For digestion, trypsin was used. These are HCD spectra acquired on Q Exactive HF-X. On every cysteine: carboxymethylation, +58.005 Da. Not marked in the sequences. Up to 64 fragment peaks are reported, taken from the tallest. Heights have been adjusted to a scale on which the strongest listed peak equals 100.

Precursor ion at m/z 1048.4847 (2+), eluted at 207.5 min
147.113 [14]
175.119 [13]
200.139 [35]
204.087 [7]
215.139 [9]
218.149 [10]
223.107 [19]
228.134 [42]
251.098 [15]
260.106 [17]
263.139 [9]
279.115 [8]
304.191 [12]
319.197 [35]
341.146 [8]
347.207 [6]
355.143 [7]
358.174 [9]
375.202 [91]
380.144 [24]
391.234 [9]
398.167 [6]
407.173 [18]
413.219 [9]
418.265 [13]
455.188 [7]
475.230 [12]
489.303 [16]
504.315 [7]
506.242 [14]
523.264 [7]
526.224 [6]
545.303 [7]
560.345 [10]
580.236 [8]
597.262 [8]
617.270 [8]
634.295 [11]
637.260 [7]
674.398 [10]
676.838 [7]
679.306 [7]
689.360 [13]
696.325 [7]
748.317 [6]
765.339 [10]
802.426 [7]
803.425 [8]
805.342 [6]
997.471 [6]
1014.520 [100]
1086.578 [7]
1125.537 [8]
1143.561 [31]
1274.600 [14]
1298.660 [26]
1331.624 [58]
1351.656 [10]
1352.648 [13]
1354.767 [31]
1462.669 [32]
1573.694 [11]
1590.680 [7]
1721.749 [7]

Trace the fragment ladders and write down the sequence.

The precursor's neutral mass is 2094.955 Da, given m/z 1048.4847 and charge 2+.

y series, read from the C-terminus, beginning at water plus a proton (19.018):
y1 147.113: +128.095 = K
y2 218.149: +71.036 = A
y3 319.197: +101.048 = T
y4 418.265: +99.068 = V
y5 489.303: +71.038 = A
y6 560.345: +71.042 = A
y8 803.425: +243.080 = a gap that could be D + Q, or E + N
y10 1014.520: +211.095 = a gap that could be N + P
y11 1143.561: +129.041 = E
y12 1274.600: +131.039 = M
y13 1331.624: +57.024 = G
y14 1462.669: +131.045 = M
y16 1721.749: +259.080 = a gap that could be M + Q
Gap between the last y ion and the whole peptide (MH+): 374.21 = an open gap

With a proton (1.007) as the starting point, the b ladder from the N-terminus reads:
b2 228.134: +227.127 = a gap that could be A + R, or L/I + N, or Q + V
b3 375.202: +147.068 = F
b4 506.242: +131.040 = M
b5 634.295: +128.053 = Q
b6 765.339: +131.044 = M

From these steps alone: [227.127]FMQMGME[211.095][243.080]AAVTAK.

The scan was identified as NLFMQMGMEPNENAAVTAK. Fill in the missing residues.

227.127: NL, 227.127 by calculation
211.095: PN, 211.096 by calculation
243.080: EN, 243.086 by calculation
Total: 2094.954 Da calculated, 2094.955 Da from the precursor.

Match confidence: very high
Matched peaks: y1 147.11, a2 200.14, y2 218.15, b2 228.13, MQ internal 260.11, FM internal 279.12, y3 319.20, EPN internal 341.15, a3 347.21, b3-NH3 358.17, b3 375.20, FMQ internal 407.17, y4 418.27, PNEN internal 455.19, y5 489.30, b4 506.24, PNENA internal 526.22, y6 560.35, PNENAA internal 597.26, b5-NH3 617.27, b5 634.30, b6-NH3 748.32, b6 765.34, y8 803.43, b7-NH3 805.34, y10 1014.52, y11 1143.56, y12 1274.60, y13 1331.62, y14 1462.67, y15-NH3 1573.69, y16 1721.75